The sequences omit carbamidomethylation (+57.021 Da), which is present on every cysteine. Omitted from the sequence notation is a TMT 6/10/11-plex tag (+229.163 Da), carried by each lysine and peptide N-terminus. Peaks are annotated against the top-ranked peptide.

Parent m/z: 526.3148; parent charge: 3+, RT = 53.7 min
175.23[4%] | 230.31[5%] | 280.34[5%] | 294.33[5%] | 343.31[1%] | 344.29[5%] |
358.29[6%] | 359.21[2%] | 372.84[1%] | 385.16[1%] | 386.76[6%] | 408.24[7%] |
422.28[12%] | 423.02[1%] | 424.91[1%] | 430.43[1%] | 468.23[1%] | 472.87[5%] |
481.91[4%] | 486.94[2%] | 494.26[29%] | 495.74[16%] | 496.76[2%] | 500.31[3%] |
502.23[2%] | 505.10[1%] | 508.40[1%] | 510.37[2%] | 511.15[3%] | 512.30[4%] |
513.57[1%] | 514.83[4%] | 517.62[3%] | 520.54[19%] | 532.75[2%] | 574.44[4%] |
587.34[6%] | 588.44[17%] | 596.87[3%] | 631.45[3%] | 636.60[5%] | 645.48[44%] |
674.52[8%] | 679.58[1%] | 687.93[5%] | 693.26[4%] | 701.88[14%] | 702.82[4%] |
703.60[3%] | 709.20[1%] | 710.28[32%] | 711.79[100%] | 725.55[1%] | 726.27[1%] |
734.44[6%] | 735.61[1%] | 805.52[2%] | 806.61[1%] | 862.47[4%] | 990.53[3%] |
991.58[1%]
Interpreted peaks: 175.23 y1 +R, 734.44 y6, 862.47 y8 +GA, 358.29 b2(2+) +KQ, 386.76 b3(2+) +G, 422.28 b4(2+) +A, 588.44 b7(2+) +FGQ, 645.48 b8(2+) +N, 701.88 b9(2+) +L, 512.30 y4-18, 495.74 y9(2+) or b5(2+), 520.54 precursor-18(3+), 735.61 y6 13C
Putative peptide: KQGAFGQNLR
Certainty: 0.99
Mods: only the fixed ones | Monoisotopic mass: 1575.9251 Da | Precursor error: -1.6 ppm | Intensity explained: 34% | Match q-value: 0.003 | Species: Paratrimastix pyriformis | Measured neutral mass: 1575.923 Da | Residues whose order the peaks leave open: K1-Q2, F5-Q7

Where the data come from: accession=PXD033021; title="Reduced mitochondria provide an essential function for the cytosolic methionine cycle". The sample under study is from Paratrimastix pyriformis. Experimental condition: material: cells; tmt channels: differential centrifugation subcellular fractions (LOPIT). Proteins were digested with trypsin. These are CID spectra acquired on Orbitrap Fusion. Fragments were measured at unit resolution, so match them within 0.5 m/z.